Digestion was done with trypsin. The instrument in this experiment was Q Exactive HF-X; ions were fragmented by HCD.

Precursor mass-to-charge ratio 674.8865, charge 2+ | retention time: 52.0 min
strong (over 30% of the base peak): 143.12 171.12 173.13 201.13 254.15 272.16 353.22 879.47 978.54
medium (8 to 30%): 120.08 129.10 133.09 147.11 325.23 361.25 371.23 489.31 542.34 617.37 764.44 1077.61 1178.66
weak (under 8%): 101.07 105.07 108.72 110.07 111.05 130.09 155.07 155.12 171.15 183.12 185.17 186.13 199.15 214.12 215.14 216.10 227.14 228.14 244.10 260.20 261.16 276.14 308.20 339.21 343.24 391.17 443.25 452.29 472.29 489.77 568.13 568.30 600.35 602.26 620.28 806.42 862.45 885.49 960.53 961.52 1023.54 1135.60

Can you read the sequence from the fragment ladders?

Precursor (2+) at m/z 674.8865: neutral mass 1347.758 Da.

Reading from the C-terminal end, the y series starts at water plus a proton (19.018):
y1 147.11: +128.09 = K
y2 260.20: +113.09 = L/I
y3 361.25: +101.05 = T
y4 489.31: +128.06 = Q
y5 617.37: +128.06 = Q
y6 764.44: +147.07 = F
y7 879.47: +115.03 = D
y8 978.54: +99.07 = V
y9 1077.61: +99.07 = V
y10 1178.66: +101.05 = T
MH+ exceeds the last y ion by 170.11, corresponding to a gap that may be A + V, or G + L/I (this step gives no order)

b series, reading in from the N-terminus, initial value a proton (1.007):
b2 171.12: +170.11 = a gap that may be A + V, or G + L/I (this step gives no order)
b3 272.16: +101.04 = T
b4 371.23: +99.07 = V

These steps get as far as [gap 170.11]TVVDFQQTLK, leaving the gaps open. Read L as L or I.

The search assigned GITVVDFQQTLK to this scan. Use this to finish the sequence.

- GI: calculated 170.106, observed 170.11
The whole peptide comes to 1347.740 Da, against 1347.758 measured.

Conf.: secure
Explained peaks: y8 = 978.54, y7 = 879.47, b3-H2O = 254.15, a2 = 143.12, internal TV-CO = 173.13, b3 = 272.16, b4-H2O = 353.22, b2 = 171.12, internal TV = 201.13, y6 = 764.44, y1-H2O = 129.10, y9 = 1077.61, y10 = 1178.66, b4 = 371.23, y1 = 147.11, y3 = 361.25, y4 = 489.31, imm. F = 120.08, y5 = 617.37, y3-H2O = 343.24, y2 = 260.20, y1-NH3 = 130.09, internal VV-CO = 171.15, internal VV = 199.15, internal IT = 215.14, internal TV-H2O = 183.12, y8-NH3 = 961.52, b5-H2O = 452.29, y5-NH3 = 600.35, internal DFQ = 391.17, imm. Q = 101.07, y4-NH3 = 472.29, y8(2+) = 489.77, internal FQ = 276.14, y8-H2O = 960.53